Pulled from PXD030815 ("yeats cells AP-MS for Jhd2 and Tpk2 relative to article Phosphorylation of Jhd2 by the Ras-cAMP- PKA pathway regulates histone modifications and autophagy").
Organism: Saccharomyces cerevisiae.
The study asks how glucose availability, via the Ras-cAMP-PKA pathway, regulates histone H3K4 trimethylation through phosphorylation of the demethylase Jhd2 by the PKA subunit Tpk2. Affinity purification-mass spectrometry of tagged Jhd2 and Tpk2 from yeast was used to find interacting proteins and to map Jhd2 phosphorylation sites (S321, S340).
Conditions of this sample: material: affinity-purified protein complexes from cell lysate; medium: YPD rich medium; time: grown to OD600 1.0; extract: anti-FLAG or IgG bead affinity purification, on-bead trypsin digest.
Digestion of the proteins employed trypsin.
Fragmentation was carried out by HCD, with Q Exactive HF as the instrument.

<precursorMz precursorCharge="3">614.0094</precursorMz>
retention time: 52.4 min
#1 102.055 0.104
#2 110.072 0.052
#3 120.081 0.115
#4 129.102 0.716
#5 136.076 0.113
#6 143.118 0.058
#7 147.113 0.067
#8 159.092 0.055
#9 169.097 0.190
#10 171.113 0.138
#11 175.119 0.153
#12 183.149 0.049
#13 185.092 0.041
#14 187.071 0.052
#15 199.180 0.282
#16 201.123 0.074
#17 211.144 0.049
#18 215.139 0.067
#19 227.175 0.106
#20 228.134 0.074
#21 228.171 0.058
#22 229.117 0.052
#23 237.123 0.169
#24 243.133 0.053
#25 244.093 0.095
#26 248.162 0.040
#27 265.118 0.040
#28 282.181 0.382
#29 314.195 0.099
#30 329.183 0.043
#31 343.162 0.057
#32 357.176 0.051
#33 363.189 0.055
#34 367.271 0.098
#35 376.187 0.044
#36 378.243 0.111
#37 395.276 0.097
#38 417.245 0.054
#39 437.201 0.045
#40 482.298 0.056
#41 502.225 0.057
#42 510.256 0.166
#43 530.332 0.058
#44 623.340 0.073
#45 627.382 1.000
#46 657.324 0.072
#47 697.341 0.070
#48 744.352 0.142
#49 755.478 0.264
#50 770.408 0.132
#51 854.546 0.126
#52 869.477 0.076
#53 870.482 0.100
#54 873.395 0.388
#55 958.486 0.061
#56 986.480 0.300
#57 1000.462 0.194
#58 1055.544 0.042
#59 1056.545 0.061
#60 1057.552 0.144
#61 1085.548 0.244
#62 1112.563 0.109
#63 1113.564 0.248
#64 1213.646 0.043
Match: SREELEELVKPLLER, 0.99
Molecular formula: C80H138N22O27; Precursor error: -2.1 ppm; Explained intensity: 40%; Backbone bonds with an ion: 9 of 14; Protein's organism: Saccharomyces cerevisiae; Measured neutral mass: 1839.006 Da; Order not shown by the fragments: S1-E4, L5-E6, L13-E14
Matched peaks: imm(E) = 102.055, y1 = 175.119, y5^2 = 314.195, y6^2 = 378.243, y3 = 417.245, b7^2 = 437.201, b4 = 502.225, y4 = 530.332, y5 = 627.382, b6 = 744.352, y6 = 755.478, y7 = 854.546, b7 = 873.395, a8 = 958.486, b8 = 986.480, a9 = 1057.552, b9 = 1085.548, b10 = 1213.646